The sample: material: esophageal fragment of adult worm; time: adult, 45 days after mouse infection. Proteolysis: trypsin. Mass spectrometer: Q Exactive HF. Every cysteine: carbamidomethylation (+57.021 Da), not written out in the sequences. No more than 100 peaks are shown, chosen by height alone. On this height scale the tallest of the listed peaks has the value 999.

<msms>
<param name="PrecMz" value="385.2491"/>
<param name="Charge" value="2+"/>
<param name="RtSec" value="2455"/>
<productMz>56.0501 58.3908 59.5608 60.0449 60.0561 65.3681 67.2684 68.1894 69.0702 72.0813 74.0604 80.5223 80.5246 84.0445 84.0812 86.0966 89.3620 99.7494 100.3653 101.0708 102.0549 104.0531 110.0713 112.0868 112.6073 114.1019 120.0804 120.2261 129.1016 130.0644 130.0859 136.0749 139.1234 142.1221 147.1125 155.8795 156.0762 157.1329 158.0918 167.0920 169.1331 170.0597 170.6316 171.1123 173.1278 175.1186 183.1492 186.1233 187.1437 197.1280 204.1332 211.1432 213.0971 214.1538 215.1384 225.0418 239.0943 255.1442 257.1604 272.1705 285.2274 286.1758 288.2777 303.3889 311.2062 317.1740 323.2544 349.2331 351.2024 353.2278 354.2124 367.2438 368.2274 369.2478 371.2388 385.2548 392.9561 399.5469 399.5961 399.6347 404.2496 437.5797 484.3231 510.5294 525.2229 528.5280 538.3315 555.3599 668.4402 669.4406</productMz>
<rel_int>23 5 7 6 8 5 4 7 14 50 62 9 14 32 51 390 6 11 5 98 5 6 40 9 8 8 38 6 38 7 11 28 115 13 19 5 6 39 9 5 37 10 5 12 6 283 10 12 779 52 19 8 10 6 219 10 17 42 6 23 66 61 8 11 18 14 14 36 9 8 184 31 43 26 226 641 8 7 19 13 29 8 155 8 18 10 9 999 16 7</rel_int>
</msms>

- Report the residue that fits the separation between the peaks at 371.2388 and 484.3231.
  A gap of 113.0843 fits leucine or isoleucine (L/I), residue mass 113.0841.

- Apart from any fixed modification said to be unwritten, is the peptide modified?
  Modifications to report: none.

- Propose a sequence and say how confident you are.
  TLALPVR
Match probability: 0.98
Runners-up: none

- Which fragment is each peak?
  - 72.0813: imm. V
- 74.0604: a1
- 86.0966: imm. L/I
- 112.0868: imm. R-17
- 158.0918: y1-17
- 175.1186: y1
- 183.1492: internal-LP-28
- 187.1437: a2
- 197.1280: b2-18
- 211.1432: internal-LP
- 215.1384: b2
- 257.1604: y2-17
- 286.1758: b3
- 353.2278: y3-18
- 354.2124: y3-17
- 371.2388: y3
- 484.3231: y4
- 538.3315: y5-17
- 555.3599: y5
- 668.4402: y6
- 669.4406: y6 13C

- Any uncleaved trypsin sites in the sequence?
  None were missed.

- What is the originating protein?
  long-chain-fatty-acid--CoA ligase (A0A3Q0KJU6), residues 21 to 27.